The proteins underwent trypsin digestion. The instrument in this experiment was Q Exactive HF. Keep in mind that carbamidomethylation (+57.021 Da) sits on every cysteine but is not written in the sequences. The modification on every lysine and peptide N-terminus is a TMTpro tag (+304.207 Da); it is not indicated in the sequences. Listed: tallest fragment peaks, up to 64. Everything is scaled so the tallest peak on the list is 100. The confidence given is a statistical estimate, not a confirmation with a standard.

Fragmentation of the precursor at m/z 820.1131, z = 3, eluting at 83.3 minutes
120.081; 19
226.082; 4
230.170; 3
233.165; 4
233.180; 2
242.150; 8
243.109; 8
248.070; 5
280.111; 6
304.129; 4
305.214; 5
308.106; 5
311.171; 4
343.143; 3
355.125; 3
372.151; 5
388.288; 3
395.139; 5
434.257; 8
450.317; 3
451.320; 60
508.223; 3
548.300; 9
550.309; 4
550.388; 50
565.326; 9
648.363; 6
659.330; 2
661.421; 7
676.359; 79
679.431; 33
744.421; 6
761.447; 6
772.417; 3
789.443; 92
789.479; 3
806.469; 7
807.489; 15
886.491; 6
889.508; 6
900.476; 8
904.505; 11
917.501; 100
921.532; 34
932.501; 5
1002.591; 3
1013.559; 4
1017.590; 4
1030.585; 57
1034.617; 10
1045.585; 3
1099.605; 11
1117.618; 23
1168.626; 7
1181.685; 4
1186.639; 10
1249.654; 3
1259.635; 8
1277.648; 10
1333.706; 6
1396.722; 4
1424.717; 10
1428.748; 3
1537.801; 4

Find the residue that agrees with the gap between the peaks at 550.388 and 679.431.
The gap amounts to 129.043; the matching residue is glutamate (E) at residue mass 129.043.

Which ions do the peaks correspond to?
451.320: y1 +K, 550.388: y2 +V, 679.431: y3 +E, 807.489: y4 +Q, 921.532: y5 +N, 1034.617: y6 +I, 1181.685: y7 +F, 1428.748: y9 +SC, 434.257: b1 +E, 548.300: b2 +N, 676.359: b3 +Q, 789.443: b4 +L, 917.501: b5 +Q, 1030.585: b6 +L, 1117.618: b7 +S, 1277.648: b8 +C, 1424.717: b9 +F, 1537.801: b10 +I, 661.421: y3-H2O, 789.479: y4-H2O, 904.505: y5-NH3, 1017.590: y6-NH3, 659.330: b3-NH3, 772.417: b4-NH3, 900.476: b5-NH3, 1013.559: b6-NH3, 1099.605: b7-H2O, 1259.635: b8-H2O, 648.363: a3, 761.447: a4, 889.508: a5, 1002.591: a6, 1249.654: a8, 1396.722: a9, 242.150: QL internal, 243.109: NQ internal, 248.070: SC internal, 280.111: CF-CO internal, 308.106: CF internal, 372.151: NQE internal, 395.139: SCF internal, 508.223: LSCF internal, 120.081: imm F, 305.214: whole tag

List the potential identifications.
1. ENQLQLSCFINQEVK (very strong, 99%)

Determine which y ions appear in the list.
y1, y2, y3, y4, y5, y6, y7 and y9.

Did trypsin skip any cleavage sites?
Zero missed sites.

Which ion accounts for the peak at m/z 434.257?
Ion b1 is the peak at m/z 434.257: the first residue (E), charge 1+.

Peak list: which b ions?
b1, b2, b3, b4, b5, b6, b7, b8, b9 and b10.